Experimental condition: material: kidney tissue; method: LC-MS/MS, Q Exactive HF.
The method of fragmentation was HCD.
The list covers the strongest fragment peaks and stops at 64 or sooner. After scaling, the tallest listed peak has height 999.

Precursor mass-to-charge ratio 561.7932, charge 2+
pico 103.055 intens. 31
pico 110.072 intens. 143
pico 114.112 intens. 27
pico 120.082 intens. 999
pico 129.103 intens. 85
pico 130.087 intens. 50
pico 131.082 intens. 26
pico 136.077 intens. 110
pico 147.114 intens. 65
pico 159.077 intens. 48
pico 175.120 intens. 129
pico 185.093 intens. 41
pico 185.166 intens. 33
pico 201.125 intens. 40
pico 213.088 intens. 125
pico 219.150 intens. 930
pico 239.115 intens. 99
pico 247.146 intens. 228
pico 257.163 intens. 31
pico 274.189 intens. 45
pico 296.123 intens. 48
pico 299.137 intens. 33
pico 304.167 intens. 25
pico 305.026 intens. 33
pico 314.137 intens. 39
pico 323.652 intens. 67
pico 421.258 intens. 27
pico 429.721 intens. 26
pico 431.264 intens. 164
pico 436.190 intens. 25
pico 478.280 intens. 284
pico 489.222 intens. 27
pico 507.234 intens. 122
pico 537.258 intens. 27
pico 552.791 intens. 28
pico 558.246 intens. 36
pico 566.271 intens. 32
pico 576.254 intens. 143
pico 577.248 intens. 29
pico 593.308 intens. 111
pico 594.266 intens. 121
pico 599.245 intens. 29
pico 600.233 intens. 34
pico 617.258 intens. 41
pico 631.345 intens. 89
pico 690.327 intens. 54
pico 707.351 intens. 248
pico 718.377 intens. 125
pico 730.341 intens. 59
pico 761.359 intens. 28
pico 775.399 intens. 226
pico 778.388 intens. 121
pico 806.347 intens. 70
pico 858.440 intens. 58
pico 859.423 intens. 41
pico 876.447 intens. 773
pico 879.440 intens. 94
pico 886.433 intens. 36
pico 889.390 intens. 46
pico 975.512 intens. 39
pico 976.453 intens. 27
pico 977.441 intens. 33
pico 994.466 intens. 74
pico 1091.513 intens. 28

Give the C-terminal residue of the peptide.
Lysine, symbol K.

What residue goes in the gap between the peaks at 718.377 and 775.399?
The step is 57.022; glycine (G) has residue mass 57.021 and matches it.

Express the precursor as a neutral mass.
Neutral mass = 2 × (m/z − 1.00728) = 1121.572 Da.

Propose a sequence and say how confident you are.
FVTGSAEGNIK (secure)

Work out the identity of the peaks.
immonium F at 120.082; y1-H2O at 129.103; y1-NH3 at 130.087; internal TG-CO at 131.082; y1 at 147.114; internal TG at 159.077; internal VT at 201.125; a2 at 219.150; b2 at 247.146; y9-H2O^2 at 429.721; y4 at 431.264; p-H2O^2 at 552.791; y6 at 631.345; y7 at 718.377; y8 at 775.399; y9-H2O at 858.440; y9-NH3 at 859.423; y9 at 876.447; y10 at 975.512